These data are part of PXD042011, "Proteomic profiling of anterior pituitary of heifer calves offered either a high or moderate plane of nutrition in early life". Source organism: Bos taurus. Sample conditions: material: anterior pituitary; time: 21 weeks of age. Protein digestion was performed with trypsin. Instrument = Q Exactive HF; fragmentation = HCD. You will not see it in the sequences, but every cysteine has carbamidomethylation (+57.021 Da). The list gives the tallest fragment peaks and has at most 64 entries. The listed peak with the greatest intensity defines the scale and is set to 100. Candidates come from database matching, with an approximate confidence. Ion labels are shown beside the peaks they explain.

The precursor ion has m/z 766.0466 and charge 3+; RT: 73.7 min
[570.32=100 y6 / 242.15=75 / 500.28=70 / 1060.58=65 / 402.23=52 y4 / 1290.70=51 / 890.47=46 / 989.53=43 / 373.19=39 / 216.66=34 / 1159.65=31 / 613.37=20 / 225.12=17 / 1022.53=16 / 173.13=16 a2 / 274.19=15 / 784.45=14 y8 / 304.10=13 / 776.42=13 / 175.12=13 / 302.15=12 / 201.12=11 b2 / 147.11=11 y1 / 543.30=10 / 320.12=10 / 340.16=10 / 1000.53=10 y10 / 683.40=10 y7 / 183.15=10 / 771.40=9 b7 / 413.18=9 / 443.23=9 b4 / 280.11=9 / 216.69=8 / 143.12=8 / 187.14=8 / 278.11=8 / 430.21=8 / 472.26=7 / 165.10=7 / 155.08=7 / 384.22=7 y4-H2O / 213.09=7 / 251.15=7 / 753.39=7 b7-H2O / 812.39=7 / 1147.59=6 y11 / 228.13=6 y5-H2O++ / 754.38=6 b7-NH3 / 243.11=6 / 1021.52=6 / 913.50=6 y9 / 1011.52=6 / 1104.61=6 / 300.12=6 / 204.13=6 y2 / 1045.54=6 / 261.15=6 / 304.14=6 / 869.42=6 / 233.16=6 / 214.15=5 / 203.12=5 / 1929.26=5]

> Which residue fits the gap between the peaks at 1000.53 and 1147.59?
Between the peaks lies a gap of 147.06, matching phenylalanine (F), for which the residue mass is 147.07.

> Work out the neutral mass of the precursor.
First m/z − 1.00728, then × 3: 2295.118 Da.

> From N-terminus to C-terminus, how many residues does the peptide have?
Length: 21 residues.

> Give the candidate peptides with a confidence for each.
SIQNTQVAFCFSETIPAPTGK [99%]

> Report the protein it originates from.
Somatotropin (GH1, P01246), residues 70 to 90 (shared; other genes: 5).

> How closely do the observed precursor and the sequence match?
We calculate m/z 766.0475, so the error is -1.1 ppm.

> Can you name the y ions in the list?
y1, y2, y4, y6, y7, y8, y9, y10 and y11.